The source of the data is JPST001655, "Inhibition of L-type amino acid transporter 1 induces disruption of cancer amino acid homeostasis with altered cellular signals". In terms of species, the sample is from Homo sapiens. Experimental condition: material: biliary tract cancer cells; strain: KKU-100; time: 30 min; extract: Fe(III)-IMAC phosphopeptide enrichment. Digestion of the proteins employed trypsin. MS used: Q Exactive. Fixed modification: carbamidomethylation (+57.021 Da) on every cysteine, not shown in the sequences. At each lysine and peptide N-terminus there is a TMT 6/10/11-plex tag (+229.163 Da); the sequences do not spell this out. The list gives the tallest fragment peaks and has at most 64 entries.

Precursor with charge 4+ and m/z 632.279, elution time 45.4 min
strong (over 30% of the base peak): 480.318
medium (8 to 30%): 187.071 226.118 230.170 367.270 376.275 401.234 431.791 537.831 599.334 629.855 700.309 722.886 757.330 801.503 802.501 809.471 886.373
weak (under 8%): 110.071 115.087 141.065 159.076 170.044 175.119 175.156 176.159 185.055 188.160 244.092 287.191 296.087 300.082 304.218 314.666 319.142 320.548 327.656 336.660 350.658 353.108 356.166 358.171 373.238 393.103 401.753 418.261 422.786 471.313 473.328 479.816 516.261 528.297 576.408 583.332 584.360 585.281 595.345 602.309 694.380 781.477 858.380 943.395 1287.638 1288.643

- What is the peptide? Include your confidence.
  GNDS(+79.97)DGEGES(+79.97)DDPEKK, probability 0.99

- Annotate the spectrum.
  - 376.275: y1+
- 367.270: y2++
- 431.791: y3++
- 480.318: y4++
- 320.548: y4+++
- 537.831: y5++
- 595.345: y6++
- 287.191: b1+
- 401.234: b2+
- 516.261: b3+
- 422.786: y3-H2O++
- 471.313: y4-H2O++
- 629.855: y7-H3PO4++
- 694.380: y8-H3PO4++
- 722.886: y9-H3PO4++
- 585.281: b4-H3PO4+
- 700.309: b5-H3PO4+
- 757.330: b6-H3PO4+
- 886.373: b7-H3PO4+
- 943.395: b8-H3PO4+
- 373.238: a2+
- 159.076: internal-GE-CO
- 187.071: internal-GE
- 244.092: internal-GEG
- 584.360: internal-PEK
- 230.170: whole tag

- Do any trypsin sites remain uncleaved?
  Yes, 1: after K15.

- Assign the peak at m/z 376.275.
  What appears at m/z 376.275 is y1+, namely the last residue (K), charge 1+.

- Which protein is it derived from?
  Vacuolar protein sorting-associated protein 4B (VPS4B, O75351), residues 99 to 114.

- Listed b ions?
  b1, b2 and b3.